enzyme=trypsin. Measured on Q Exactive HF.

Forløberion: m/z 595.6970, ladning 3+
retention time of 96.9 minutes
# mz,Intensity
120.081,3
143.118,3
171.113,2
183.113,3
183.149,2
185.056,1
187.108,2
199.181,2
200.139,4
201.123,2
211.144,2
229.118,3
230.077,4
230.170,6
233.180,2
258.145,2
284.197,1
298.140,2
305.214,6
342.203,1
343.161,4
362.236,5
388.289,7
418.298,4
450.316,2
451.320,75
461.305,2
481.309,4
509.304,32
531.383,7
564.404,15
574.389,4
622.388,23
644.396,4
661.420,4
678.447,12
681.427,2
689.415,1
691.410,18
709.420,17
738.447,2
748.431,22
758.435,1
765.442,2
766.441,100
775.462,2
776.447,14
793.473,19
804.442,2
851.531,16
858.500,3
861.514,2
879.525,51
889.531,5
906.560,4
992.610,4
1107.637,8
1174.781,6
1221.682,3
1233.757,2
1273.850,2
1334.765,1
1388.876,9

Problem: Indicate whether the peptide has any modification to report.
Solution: Yes. Mods: a TMTpro tag on the N-terminus and a TMTpro tag on K11.

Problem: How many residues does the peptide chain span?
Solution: Residues: 11.

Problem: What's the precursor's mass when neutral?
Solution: Applying (m/z − 1.00728) × 3 yields 1784.069 Da.

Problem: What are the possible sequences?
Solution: (tmtpro)-GFLSGLLDNIK(tmtpro)
Match confidence: 0.99

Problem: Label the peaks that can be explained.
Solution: 120.081 [immonium F]; 143.118 [internal GL-CO]; 171.113 [internal GL]; 183.113 [internal LS-H2O]; 201.123 [internal LS]; 229.118 [internal LD]; 230.077 [internal DN]; 258.145 [internal LSG]; 284.197 [internal GLL]; 305.214 [intact tag]; 342.203 [internal LLD]; 343.161 [internal LDN]; 362.236 [b1]; 451.320 [y1]; 481.309 [a2]; 509.304 [b2]; 564.404 [y2]; 622.388 [b3]; 661.420 [y3-NH3]; 678.447 [y3]; 681.427 [a4]; 691.410 [b4-H2O]; 709.420 [b4]; 738.447 [a5]; 748.431 [b5-H2O]; 766.441 [b5]; 775.462 [y4-H2O]; 776.447 [y4-NH3]; 793.473 [y4]; 851.531 [a6]; 861.514 [b6-H2O]; 879.525 [b6]; 889.531 [y5-NH3]; 906.560 [y5]; 992.610 [b7]; 1107.637 [b8]; 1221.682 [b9]; 1334.765 [b10]

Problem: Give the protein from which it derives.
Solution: Mitochondrial import inner membrane translocase subunit TIM44 (Timm44, O35094), residues 59 to 69.

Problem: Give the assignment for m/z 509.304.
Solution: At m/z 509.304 the ion is b2, which denotes the first 2 residues (GF), charge 1+.

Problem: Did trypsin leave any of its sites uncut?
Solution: Missed sites: 0.